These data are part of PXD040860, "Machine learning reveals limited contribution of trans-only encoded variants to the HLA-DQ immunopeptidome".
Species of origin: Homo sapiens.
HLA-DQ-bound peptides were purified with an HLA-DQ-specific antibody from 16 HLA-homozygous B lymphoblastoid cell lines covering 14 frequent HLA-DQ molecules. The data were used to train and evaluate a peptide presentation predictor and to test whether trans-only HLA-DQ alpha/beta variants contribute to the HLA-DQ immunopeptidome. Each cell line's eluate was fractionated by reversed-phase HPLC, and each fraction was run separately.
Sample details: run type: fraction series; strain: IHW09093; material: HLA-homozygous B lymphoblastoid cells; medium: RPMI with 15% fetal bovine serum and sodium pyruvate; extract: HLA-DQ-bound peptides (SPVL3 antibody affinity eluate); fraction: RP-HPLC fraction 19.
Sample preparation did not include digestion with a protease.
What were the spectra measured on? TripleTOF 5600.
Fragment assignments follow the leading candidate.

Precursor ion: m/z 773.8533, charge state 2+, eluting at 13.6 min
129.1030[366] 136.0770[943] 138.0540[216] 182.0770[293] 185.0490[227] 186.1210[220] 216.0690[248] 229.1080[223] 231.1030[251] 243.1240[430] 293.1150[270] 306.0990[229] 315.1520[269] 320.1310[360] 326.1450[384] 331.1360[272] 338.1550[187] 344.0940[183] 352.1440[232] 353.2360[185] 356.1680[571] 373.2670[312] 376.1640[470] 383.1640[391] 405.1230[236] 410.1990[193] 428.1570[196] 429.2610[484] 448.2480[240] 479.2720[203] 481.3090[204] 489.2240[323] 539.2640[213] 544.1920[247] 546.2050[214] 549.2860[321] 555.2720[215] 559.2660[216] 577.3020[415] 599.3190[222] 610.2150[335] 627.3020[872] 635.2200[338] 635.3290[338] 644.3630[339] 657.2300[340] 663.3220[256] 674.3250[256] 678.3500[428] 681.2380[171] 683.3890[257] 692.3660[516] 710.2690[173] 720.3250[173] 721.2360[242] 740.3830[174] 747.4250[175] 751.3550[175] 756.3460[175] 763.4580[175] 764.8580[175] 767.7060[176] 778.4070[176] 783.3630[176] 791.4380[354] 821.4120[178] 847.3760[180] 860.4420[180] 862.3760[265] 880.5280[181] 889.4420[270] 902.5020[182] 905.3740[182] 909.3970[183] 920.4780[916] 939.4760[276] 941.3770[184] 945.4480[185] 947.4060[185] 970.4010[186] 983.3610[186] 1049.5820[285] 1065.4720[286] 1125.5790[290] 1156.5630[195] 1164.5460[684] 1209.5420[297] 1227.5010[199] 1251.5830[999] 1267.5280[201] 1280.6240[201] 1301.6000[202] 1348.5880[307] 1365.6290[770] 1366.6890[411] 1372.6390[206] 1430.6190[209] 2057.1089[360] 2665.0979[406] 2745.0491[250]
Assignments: 383.1640 is y3 | 970.4010 is y8 | 577.3020 is b5 | 678.3500 is b6 | 791.4380 is b7 | 920.4780 is b8 | 1164.5460 is b10 | 1251.5830 is b11 | 1365.6290 is b12 | 1430.6190 is y12-NH3 | 1348.5880 is b12-NH3 | 129.1030 is a2 | 764.8580 is precursor-H2O^2 | 136.0770 is imm Y
Peptide call: VGKYETLEEDSNY
Assignment confidence: 99%
Runners-up: none found
Calculated monoisotopic mass: 1545.6835 Da | Precursor mass error: +5.5 ppm | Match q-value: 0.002 | Precursor neutral mass: 1545.692 Da | Residues whose order the peaks leave open: V1-E5, E9-D10